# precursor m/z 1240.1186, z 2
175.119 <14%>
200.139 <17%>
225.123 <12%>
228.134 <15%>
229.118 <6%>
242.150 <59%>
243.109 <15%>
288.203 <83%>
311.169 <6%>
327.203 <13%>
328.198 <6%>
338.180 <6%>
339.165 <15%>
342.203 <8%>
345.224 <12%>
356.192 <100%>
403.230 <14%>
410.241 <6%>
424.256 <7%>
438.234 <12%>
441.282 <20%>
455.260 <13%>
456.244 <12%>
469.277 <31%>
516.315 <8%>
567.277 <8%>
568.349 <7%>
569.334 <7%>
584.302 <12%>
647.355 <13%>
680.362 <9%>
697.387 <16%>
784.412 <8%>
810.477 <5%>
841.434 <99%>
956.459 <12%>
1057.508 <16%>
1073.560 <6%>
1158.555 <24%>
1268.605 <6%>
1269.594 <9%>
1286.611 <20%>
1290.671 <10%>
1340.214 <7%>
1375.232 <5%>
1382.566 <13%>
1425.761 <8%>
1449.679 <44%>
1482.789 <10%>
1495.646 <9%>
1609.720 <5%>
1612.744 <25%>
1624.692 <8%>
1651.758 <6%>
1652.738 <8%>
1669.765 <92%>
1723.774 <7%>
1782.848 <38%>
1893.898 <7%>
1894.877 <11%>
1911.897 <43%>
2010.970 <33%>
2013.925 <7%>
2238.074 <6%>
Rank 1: IQNIVELGYYQTTDGHMIDLR, probability 99%
Molecular formula: C109H171N29O35S
Calculated monoisotopic mass: 2478.2213 Da
Error: +0.5 ppm
Protein match: Larval serum protein 1 alpha chain (Lsp1alpha, P11995)
Residues: 430-450
Taxon: Drosophila melanogaster
Order not shown by the fragments: I1-Q2
Fragment annotation:
356.192: b3
841.434: y7
1669.765: y14
288.203: y2
242.150: b2
1449.679: y12
1911.897: y16
1782.848: y15
2010.970: y17
469.277: b4
1612.744: y13
1158.555: y10
441.282: a4
1286.611: y11
200.139: internal-NI-CO
1057.508: y9
697.387: b6
228.134: internal-NI
243.109: internal-QN
339.165: b3-NH3
403.230: y3
175.119: y1
455.260: internal-QNIV
327.203: internal-NIV
647.355: y5
225.123: b2-NH3
956.459: y8
456.244: internal-NIVE
1894.877: y16-NH3
680.362: b6-NH3
1269.594: y11-NH3
784.412: y6
1652.738: y14-NH3
342.203: internal-IVE
516.315: y4
568.349: b5
229.118: internal-VE
1268.605: y11-H2O
338.180: b3-H2O
1651.758: y14-H2O
2238.074: y19
328.198: a3
810.477: b7

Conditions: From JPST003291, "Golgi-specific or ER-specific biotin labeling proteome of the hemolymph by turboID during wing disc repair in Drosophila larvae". Taxon: Drosophila melanogaster. The study asks which fat body-derived humoral proteins, secreted through the Golgi, support wing imaginal disc repair in Drosophila larvae. Golgi-targeted (Mgat2-V5-TurboID), ER-targeted (BirA*G3-ER) or cytosolic (V5-TurboID) biotin ligases were expressed in the fat body. Biotinylated hemolymph proteins were profiled at 0 h and 6 h after genetic wing disc ablation, or without ablation, in three biological replicates. Sample details: material: larval hemolymph; genotype: fat body Mgat2-V5-TurboID (Golgi-targeted); treatment: wing disc ablation. Proteolysis: trypsin. Instrument: Q Exactive, HCD.